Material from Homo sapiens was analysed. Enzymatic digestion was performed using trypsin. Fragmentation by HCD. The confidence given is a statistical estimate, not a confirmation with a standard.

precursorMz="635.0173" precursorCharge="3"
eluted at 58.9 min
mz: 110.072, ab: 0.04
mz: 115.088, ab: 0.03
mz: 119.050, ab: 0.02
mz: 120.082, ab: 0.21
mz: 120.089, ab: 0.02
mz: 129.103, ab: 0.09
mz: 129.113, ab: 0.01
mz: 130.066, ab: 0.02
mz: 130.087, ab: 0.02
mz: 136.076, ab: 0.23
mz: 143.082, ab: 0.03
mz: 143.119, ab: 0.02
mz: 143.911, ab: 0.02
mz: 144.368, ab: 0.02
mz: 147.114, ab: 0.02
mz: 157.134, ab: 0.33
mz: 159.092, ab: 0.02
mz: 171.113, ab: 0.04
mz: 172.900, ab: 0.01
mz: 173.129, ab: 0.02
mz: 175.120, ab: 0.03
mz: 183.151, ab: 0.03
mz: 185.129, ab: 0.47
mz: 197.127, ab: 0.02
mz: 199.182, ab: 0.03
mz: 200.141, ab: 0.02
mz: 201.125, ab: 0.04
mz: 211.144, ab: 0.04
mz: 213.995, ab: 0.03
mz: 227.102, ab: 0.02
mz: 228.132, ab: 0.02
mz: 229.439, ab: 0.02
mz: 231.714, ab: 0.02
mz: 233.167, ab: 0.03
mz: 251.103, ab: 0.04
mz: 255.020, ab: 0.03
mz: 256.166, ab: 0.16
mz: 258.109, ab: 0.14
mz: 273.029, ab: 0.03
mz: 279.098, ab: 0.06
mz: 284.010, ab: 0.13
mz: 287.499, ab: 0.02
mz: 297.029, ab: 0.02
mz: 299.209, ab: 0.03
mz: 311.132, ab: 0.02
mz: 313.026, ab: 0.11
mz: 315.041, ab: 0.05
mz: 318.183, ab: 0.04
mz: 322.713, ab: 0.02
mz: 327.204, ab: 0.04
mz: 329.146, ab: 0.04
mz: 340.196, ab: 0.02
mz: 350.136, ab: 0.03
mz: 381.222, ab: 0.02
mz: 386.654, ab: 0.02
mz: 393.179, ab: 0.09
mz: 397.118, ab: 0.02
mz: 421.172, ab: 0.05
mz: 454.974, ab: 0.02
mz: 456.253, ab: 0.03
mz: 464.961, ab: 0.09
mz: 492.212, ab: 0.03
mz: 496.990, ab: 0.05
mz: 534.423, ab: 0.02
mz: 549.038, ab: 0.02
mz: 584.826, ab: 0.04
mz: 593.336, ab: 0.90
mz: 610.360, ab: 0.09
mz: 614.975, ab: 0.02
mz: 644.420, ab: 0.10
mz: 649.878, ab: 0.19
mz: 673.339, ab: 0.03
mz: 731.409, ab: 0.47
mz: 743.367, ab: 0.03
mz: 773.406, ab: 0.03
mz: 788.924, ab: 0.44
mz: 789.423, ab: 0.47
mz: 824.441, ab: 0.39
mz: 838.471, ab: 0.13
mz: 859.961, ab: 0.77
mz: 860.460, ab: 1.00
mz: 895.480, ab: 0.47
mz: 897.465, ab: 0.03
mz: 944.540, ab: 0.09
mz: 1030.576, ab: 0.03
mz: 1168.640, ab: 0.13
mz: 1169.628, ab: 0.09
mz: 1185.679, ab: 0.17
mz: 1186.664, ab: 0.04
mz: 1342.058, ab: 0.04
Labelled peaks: 175.120 (y1 +R) | 644.420 (y5) | 322.713 (y5^2+) | 593.336 (y10^2+) | 649.878 (y11^2+ +I) | 731.409 (y12^2+ +Y) | 788.924 (y13^2+ +D) | 824.441 (y14^2+ +A) | 859.961 (y15^2+ +A) | 895.480 (y16^2+ +A) | 185.129 (b2 +IA) | 256.166 (b3 +A) | 327.204 (b4 +A) | 1168.640 (y10-NH3) | 584.826 (y10-NH3^2+) | 157.134 (a2) | 299.209 (a4) | 115.088 (AA-CO internal) | 143.082 (AA internal) | 173.129 (TV-CO internal) | 183.151 (IP-CO internal) | 201.125 (TV internal) | 211.144 (IP internal) | 251.103 (DY-CO internal) | 258.109 (AAD internal) | 279.098 (DY internal) | 329.146 (AAAD internal) | 350.136 (ADY internal) | 421.172 (AADY internal) | 129.113 (R immonium) | 136.076 (Y immonium) | 789.423 (y13^2+ isotope) | 860.460 (y15^2+ isotope)
Interpretation: IAAADYIPTVEDILRSR
Confidence: very strong, 99%
Other candidates: none
Error: +4.7 ppm; Backbone bonds with an ion: 9 of 16; Source protein: Guanine nucleotide-binding protein G(z) subunit alpha (GNAZ, P19086); Position in protein: 163-179; Taxon: Homo sapiens; Measured neutral mass: 1902.030 Da; Residues the ladder does not order: P8-D12, I13-S16